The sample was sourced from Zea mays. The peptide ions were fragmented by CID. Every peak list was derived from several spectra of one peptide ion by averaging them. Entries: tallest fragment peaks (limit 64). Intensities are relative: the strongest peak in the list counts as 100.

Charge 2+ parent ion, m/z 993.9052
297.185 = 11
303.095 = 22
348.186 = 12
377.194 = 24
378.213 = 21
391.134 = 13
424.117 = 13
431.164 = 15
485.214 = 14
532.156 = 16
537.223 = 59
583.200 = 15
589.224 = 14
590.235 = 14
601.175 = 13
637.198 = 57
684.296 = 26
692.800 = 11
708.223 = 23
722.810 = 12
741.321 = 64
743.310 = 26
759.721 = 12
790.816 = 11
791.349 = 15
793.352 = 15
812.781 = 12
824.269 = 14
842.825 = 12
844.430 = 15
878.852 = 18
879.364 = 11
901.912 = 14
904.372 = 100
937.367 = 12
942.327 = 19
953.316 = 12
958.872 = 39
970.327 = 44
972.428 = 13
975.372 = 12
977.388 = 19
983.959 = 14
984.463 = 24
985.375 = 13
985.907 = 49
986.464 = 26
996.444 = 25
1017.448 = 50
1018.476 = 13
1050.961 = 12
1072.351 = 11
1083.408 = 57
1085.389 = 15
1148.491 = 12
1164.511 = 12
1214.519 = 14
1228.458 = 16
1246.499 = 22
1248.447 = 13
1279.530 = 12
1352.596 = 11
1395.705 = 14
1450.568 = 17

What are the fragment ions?
377.194 -> y3 +ETK | 537.223 -> y4 +C(cam) | 684.296 -> y5 +F | 741.321 -> y6 +G | 904.372 -> y7 +Y | 1017.448 -> y8 +I | 1164.511 -> y9 +F | 1279.530 -> y10 +D | 842.825 -> y14++ | 303.095 -> b3 +AC(cam)A | 637.198 -> b6 +SSC(cam) | 708.223 -> b7 +A | 970.327 -> b9 +DF | 1083.408 -> b10 +I | 1246.499 -> b11 +Y | 1450.568 -> b13 +GF | 790.816 -> y13-NH3++ | 1228.458 -> b11-H2O | 942.327 -> a9 | 985.375 -> precursor-NH3++

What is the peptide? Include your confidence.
{"AC(cam)ASSC(cam)ADFIYGFC(cam)ETK": "99%"}